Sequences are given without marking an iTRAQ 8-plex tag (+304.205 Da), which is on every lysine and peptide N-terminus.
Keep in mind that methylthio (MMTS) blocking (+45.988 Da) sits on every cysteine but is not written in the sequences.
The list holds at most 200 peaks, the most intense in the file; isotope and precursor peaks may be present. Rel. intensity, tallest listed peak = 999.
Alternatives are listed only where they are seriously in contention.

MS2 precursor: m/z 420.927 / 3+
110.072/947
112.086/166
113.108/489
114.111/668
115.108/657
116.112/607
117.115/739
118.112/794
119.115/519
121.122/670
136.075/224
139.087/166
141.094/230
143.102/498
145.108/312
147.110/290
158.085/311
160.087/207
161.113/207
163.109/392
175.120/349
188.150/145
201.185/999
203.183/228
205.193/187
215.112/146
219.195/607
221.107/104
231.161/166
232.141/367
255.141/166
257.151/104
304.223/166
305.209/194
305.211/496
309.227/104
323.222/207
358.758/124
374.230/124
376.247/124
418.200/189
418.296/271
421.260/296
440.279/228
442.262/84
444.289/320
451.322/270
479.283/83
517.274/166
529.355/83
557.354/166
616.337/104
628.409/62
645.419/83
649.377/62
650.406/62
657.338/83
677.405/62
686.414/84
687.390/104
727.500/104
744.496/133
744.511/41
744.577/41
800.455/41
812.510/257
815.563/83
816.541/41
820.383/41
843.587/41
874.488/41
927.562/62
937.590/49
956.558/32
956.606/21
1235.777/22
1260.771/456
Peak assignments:
118.112,reporter
117.115,reporter
121.122,reporter
114.111,reporter
115.108,reporter
116.112,reporter
119.115,reporter
305.211,cleaved tag
113.108,reporter
1260.771,precursor
232.141,y_2
175.120,y_1
323.222,b_3²⁺
418.200,y_4
112.086,imm(R-NH3)
231.161,b_1²⁺
517.274,y_5
215.112,y_2-NH3
744.496,b_4
616.337,y_6
687.390,y_7
628.409,b_3-NH3
800.455,y_8
843.587,b_5
Candidate: RIAVVGEGR, 99%
Chemical formula: C47[13C]7H97N18[15N]O15; Matched intensity: 45%; Bond coverage: 7 of 8; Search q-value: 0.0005; Taxon: Homo sapiens; Observed mass: 1259.759 Da

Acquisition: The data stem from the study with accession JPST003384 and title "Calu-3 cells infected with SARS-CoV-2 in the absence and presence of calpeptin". Species of origin: Homo sapiens. Proteins were proteolysed with trypsin. Mass spectrometer used: TripleTOF 5600.